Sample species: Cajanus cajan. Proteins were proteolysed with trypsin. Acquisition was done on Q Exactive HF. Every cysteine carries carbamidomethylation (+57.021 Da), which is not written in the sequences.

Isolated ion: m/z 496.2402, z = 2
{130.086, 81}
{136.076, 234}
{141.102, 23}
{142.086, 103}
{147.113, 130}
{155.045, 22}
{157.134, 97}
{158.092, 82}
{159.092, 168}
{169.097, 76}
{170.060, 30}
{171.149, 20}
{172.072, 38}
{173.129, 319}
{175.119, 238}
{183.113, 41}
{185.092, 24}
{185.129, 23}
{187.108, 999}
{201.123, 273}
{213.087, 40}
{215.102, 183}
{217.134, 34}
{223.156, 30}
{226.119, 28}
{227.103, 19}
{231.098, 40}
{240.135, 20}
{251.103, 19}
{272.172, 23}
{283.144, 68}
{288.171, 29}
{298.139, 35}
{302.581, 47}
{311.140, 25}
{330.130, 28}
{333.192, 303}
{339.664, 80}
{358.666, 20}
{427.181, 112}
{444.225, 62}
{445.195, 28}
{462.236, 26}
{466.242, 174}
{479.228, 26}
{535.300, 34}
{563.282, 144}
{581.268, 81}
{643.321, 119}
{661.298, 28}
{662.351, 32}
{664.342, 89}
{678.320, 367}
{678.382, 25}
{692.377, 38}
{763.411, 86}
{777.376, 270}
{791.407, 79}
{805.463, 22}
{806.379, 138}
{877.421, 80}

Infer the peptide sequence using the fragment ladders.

Precursor m/z = 496.2402, charge = 2+, neutral mass = 990.466 Da.

The y series goes from the C-terminus, and its starting value is water plus a proton (19.018):
y1 147.113: +128.095 = K
y2 333.192: +186.079 = W
y3 462.236: +129.044 = E
y4 563.282: +101.046 = T
y5 662.351: +99.069 = V
y6 777.376: +115.025 = D
Last y -> MH+ (whole peptide): 214.10 = a gap consistent with D + V

b ladder, starting at 1.007 for a proton, read from the N-terminus:
b2 215.102: +214.095 = a gap consistent with D + V
b3 330.130: +115.028 = D

These singly charged ions give only part of the sequence: <214.095>DVTEWK.

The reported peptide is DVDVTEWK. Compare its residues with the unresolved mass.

Gap 214.095 -> DV (214.095)
Calculated mass 990.466 Da; observed 990.466 Da.

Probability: 99%
Peak labels: y1-NH3 = 130.09, y1 = 147.11, imm(W) = 159.09, a2 = 187.11, b2 = 215.10, b3 = 330.13, y2 = 333.19, y3-H2O = 444.23, DVTE internal = 445.20, y3 = 462.24, y4 = 563.28, y5 = 662.35, y6 = 777.38